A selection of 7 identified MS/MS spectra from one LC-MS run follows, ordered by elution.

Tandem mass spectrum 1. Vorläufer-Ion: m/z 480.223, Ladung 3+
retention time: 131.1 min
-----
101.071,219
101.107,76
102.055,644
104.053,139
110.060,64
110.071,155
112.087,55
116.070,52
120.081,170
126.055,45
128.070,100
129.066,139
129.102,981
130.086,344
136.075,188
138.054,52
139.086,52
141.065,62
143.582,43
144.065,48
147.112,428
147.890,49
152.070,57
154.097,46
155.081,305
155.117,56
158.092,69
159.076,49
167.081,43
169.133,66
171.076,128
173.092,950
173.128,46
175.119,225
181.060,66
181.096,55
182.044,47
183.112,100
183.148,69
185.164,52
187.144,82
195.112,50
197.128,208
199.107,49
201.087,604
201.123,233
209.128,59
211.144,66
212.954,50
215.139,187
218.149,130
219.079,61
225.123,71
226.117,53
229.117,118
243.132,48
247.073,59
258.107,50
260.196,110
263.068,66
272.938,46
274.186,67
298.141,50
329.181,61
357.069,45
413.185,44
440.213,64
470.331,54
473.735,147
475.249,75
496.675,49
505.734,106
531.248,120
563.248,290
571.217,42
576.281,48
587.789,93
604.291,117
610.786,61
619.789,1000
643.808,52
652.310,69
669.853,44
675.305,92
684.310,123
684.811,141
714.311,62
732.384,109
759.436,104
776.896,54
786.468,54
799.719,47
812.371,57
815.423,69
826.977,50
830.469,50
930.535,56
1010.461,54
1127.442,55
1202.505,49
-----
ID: AEIDMM[+15.9949]KEEQAK (confidence 0.90); AEIDM[+15.9949]MKEEQAK (confidence 0.05)
What each peak is, taking the likeliest candidate:
619.789 y10++
129.102 y1-H2O
173.092 a2
102.055 E immonium
201.087 b2
147.112 y1
130.086 y1-NH3
563.248 y9++
201.123 y2-NH3
101.071 Q immonium
473.735 y8-CH4SO++
684.811 y11++ M+1
104.053 M immonium
218.149 y2
684.310 y11++
531.248 y9-CH4SO++
604.291 y5
732.384 y6
505.734 y8++
587.789 y10-CH4SO++
675.305 y11-H2O++
101.107 K immonium
475.249 y4
652.310 y11-CH4SO++
815.423 y7-CH4SO
440.213 y7++
329.181 y3-NH3
610.786 y10-H2O++
1010.461 y8

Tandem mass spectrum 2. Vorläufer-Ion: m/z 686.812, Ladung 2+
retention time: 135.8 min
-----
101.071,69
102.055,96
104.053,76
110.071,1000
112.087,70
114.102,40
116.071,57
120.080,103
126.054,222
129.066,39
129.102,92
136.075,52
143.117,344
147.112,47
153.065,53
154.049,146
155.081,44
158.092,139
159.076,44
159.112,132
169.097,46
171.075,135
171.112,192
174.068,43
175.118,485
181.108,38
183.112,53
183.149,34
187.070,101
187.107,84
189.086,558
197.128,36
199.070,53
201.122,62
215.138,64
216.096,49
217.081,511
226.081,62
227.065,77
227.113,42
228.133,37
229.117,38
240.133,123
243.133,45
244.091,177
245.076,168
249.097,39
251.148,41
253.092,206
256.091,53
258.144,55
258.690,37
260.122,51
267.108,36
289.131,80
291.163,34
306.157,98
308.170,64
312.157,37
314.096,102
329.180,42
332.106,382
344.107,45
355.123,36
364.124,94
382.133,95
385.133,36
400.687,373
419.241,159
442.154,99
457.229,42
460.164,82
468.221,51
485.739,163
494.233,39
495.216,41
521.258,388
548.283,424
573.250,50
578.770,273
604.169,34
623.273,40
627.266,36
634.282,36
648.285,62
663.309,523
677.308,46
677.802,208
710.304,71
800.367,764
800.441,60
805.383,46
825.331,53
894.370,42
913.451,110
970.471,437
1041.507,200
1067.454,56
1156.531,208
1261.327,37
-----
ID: SEDAGLHDELMR (confidence 0.99)
What each peak is:
110.071 H immonium
800.367 y6
189.086 a2
663.309 y5
217.081 b2
175.118 y1
970.471 y8
548.283 y4
521.258 y9++
332.106 b3
400.687 y6++
143.117 GL-CO internal
578.770 y10++
677.802 precursor-H2O++
1156.531 y10
253.092 HD internal
1041.507 y9
171.112 GL internal
244.091 DAG internal
245.076 ED internal
485.739 y8++
419.241 y3
158.092 y1-NH3
913.451 y7
314.096 b3-H2O
187.070 DA internal
442.154 b5-H2O
306.157 y2
102.055 E immonium
382.133 HDE internal
364.124 HDE-H2O internal
460.164 b5
289.131 y2-NH3
227.065 ED-H2O internal
104.053 M immonium
710.304 b7
112.087 R-NH3 immonium
101.071 AG-CO internal
215.138 EL-CO internal
308.170 GLH internal
1067.454 b10
825.331 b8
199.070 b2-H2O
573.250 b6
243.133 EL internal
159.076 DA-CO internal
457.229 y7++
495.216 LHDE internal
251.148 LH internal
129.066 AG internal
385.133 b4-H2O
634.282 y11-H2O++

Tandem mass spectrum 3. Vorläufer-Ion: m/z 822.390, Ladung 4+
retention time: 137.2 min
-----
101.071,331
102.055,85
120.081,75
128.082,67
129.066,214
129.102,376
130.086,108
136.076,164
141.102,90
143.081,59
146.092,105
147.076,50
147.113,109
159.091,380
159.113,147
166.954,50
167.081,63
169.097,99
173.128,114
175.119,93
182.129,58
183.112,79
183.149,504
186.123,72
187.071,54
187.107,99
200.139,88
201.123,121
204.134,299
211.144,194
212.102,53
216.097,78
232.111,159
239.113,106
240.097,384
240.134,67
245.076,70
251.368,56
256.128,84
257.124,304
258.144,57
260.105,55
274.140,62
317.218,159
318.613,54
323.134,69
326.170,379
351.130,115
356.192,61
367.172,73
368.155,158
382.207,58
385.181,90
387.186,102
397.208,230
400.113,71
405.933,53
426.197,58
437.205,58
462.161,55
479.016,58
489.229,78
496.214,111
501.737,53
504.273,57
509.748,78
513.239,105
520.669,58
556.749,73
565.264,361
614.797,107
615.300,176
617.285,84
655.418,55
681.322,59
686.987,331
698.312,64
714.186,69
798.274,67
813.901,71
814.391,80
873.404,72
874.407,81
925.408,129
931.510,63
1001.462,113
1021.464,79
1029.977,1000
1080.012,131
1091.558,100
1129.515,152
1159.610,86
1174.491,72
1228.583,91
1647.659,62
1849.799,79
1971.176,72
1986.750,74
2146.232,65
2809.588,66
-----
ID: VSSSQQQQQQVPIDAWDDEADEKEEVIGK (confidence 0.90)
What each peak is:
1029.977 y18++
159.091 W immonium
326.170 PID internal
129.102 y1-H2O
101.071 Q immonium
686.987 y18+++
204.134 y2
397.208 PIDA internal
615.300 y11-NH3++
317.218 y3
1129.515 b10
159.113 y3++
1001.462 b9
147.113 y1
130.086 y1-NH3
513.239 QQQQ internal
387.186 EKE internal
187.107 b2
169.097 b2-H2O
1228.583 b11
385.181 QQQ internal
102.055 E immonium
256.128 b3-H2O
617.285 b6
1021.464 y18-NH3++
489.229 b5
186.123 y2-H2O
873.404 b8
698.312 PIDAWD internal
931.510 y8
274.140 b3
356.192 QQV internal
681.322 y12++

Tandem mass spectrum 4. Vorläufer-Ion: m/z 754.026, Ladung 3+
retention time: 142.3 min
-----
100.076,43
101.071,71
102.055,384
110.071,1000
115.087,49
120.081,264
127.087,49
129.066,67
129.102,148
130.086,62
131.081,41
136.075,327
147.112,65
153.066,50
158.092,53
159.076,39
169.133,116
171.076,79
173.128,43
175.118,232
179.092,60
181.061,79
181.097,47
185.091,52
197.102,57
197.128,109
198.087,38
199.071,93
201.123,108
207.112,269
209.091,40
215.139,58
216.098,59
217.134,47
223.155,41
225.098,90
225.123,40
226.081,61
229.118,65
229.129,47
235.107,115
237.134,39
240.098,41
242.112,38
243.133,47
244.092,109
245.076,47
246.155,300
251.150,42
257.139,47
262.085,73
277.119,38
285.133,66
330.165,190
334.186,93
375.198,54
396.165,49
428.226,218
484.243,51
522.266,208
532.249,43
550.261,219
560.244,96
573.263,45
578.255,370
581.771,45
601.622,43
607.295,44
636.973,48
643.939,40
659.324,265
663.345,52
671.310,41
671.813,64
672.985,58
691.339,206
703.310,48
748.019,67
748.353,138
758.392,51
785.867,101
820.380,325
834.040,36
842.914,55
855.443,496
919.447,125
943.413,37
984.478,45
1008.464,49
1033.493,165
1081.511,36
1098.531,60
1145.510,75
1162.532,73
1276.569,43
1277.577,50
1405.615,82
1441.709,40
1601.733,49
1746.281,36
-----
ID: [-17.0265]-QLESHIEVNENEPVHFEAR (confidence 0.99)
What each peak is:
110.071 H immonium
855.443 y7
102.055 E immonium
578.255 b5
820.380 b7
246.155 y2
207.112 b2-H2O
659.324 y5
120.081 F immonium
175.118 y1
550.261 a5
428.226 y7++
522.266 y4
691.339 b6
330.165 y5++
1033.493 b9
748.353 precursor-NH3+++
919.447 b8
197.128 a2
244.092 NE internal
201.123 EV-CO internal
560.244 b5-H2O
334.186 PVH internal
225.098 SH internal
1405.615 b12
1145.510 b10-NH3
1162.532 b10
101.071 Q immonium
748.019 precursor-H2O+++
285.133 HF internal
229.118 EV internal
671.813 y11++ M+1
226.081 NE-H2O internal
1098.531 y9
216.098 NE-CO internal
215.139 LE-CO internal
197.102 SH-CO internal
375.198 y3
158.092 y1-NH3
663.345 a6
758.392 y6
1277.577 b11 M+1
1601.733 b14
703.310 b12++
257.139 HF-CO internal
243.133 LE internal
229.129 y2-NH3
581.771 b10++
573.263 b10-NH3++
984.478 y8
1276.569 b11
251.150 HI internal
223.155 HI-CO internal
671.310 y11++
225.123 b2
237.134 VH internal
277.119 FE internal
1081.511 y9-NH3

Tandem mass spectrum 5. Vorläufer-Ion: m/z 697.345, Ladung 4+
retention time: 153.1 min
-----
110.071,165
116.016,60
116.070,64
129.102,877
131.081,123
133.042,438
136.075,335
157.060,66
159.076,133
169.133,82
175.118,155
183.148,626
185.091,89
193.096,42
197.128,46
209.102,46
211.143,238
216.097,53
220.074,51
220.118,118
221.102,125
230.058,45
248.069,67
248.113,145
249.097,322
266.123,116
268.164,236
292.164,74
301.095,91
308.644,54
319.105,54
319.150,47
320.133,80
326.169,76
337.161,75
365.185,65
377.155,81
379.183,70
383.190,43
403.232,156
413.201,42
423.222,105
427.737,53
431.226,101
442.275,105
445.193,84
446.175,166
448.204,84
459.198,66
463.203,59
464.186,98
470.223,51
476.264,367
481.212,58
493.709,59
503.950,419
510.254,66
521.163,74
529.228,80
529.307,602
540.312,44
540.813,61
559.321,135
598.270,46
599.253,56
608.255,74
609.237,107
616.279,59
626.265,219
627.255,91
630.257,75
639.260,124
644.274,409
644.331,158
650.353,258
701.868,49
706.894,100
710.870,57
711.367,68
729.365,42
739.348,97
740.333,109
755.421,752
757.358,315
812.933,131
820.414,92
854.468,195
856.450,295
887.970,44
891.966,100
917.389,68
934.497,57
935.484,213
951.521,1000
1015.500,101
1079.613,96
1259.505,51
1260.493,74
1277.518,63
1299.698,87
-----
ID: QHAGSYIC[+57.0215]SASDPIGYKPPIDSPVAR (confidence 0.99)
What each peak is:
951.521 y9
755.421 y14++
183.148 PI-CO internal
529.307 y5
133.042 C(cam) immonium
503.950 y14+++
644.274 b6
476.264 y9++
136.075 Y immonium
249.097 b2-NH3
757.358 b7
856.450 y16++
650.353 y12++
211.143 PI internal
268.164 PIG internal
626.265 b6-H2O
935.484 y18++
854.468 y8
110.071 H immonium
644.331 y6
175.118 y1
248.113 b2-H2O
559.321 PIGYK internal
159.076 SA internal
812.933 y15++
639.260 b12++
131.081 SA-CO internal
266.123 b2
740.333 b7-NH3
423.222 PPID internal
442.275 y4
431.226 PIGY internal
1015.500 y19++
706.894 y13++
891.966 y17++
464.186 b5-NH3
739.348 b7-H2O
1079.613 y10
627.255 b6-NH3
301.095 C[+57.0215]SA-H2O internal
185.091 SP internal
1299.698 y12
169.133 PV-CO internal
377.155 b4-NH3
529.228 b10-H2O++
320.133 b3-NH3
326.169 DPI internal
630.257 b12-H2O++
337.161 b3
292.164 YK internal
1260.493 b12-NH3
379.183 b7++
917.389 b8
248.069 C[+57.0215]S internal
459.198 b8++
510.254 PPIDS internal
1277.518 b12
616.279 a6
463.203 b5-H2O
493.709 b9-H2O++
481.212 b5
934.497 y9-NH3
319.105 C[+57.0215]SA internal
216.097 AGS internal
427.737 y8++
220.074 C[+57.0215]S-CO internal
1259.505 b12-H2O
319.150 b3-H2O
197.128 PV internal
209.102 HA internal
230.058 C[+57.0215]S-H2O internal
540.312 y10++
383.190 DPIG internal
413.201 SDPI internal
729.365 a7

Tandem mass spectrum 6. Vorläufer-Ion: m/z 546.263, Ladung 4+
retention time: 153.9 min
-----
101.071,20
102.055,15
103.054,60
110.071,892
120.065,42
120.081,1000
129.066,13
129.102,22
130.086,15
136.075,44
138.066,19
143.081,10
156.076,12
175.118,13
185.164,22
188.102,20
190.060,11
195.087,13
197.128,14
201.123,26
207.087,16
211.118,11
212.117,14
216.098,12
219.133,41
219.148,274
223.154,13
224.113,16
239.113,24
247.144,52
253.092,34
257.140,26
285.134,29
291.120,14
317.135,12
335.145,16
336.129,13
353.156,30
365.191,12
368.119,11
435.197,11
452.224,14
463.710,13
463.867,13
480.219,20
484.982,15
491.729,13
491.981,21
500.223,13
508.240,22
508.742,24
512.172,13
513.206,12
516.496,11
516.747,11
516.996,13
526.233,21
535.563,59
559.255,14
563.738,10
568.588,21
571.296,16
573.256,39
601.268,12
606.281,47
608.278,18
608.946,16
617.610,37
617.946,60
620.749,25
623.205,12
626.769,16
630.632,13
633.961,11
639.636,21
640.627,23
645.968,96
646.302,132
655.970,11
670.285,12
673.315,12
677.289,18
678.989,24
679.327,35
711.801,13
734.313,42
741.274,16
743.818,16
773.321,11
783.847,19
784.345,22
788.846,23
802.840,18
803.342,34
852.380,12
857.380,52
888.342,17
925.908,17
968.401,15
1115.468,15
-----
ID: FVNTHFTQGSDHDINHLVT (confidence 0.90)
What each peak is:
120.081 F immonium
110.071 H immonium
219.148 a2
646.302 y17+++ M+1
645.968 y17+++
617.946 b16+++ M+1
857.380 b15++
247.144 b2
120.065 y1
219.133 y2
617.610 b16+++
679.327 y18+++ M+1
253.092 DH internal
353.156 NTH internal
285.134 HF internal
257.140 HF-CO internal
201.123 y2-H2O
239.113 TH internal
678.989 y18+++
101.071 Q immonium
188.102 NT-CO internal
480.219 HDIN internal
925.908 b16++
743.818 b13++
335.145 NTH-H2O internal
102.055 y1-H2O
452.224 VNTH internal
500.223 NTHF internal
365.191 INH internal
216.098 NT internal
368.119 DHD internal
211.118 TH-CO internal
516.747 b9++

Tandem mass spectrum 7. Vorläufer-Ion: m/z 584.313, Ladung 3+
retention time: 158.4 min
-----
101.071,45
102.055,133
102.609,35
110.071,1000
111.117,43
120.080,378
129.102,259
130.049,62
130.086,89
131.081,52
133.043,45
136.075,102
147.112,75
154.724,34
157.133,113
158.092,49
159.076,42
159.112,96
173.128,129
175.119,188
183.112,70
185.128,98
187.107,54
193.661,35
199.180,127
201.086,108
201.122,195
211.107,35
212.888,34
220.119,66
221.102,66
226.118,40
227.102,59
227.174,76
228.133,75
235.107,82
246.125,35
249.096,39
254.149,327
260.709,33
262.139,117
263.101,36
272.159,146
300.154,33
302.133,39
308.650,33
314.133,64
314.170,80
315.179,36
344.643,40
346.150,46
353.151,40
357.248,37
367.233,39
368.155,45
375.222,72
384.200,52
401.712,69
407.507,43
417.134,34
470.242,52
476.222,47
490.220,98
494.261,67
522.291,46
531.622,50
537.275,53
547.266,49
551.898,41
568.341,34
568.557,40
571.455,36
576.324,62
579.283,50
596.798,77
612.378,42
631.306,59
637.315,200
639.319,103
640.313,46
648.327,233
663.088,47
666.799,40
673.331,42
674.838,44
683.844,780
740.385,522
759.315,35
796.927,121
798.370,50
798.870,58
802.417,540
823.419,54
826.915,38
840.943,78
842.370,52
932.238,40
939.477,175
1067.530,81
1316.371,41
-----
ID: ASILAEVQHPESWKR (confidence 0.99)
What each peak is:
110.071 H immonium
683.844 y11++
802.417 y6
740.385 y12++
254.149 b3-H2O
648.327 y10++
201.122 SI internal
175.119 y1
939.477 y7
272.159 b3
102.055 E immonium
173.128 SI-CO internal
199.180 IL-CO internal
796.927 y13++
157.133 LA-CO internal
201.086 AE internal
639.319 y10-H2O++
185.128 LA internal
1067.530 y8
314.170 LAE internal
227.174 IL internal
228.133 VQ internal
183.112 SI-H2O internal
401.712 y6++
314.133 PES internal
576.324 y4
227.102 PE internal
131.081 a2
470.242 y7++
531.622 y13+++
158.092 y1-NH3
101.071 Q immonium
674.838 y11-H2O++
159.076 b2
367.233 b4-H2O
315.179 WK internal
300.154 AEV internal
Probably mixed in: FVHSENQHLVSTESVDFLDK, 4+, precursor 583.54. Ions: y1 147.112, y2 262.139, y3 375.222, b3 384.200, y4 522.291, y5 637.315, y7 823.419, b7 842.370

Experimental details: The sample was taken from Brugia malayi. The sample: material: whole worms; time: adult male; treatment: PNGase F deglycosylation in 18O water; extract: total tryptic peptides (no enrichment). The proteins underwent trypsin digestion. Note that the instrument was Q Exactive.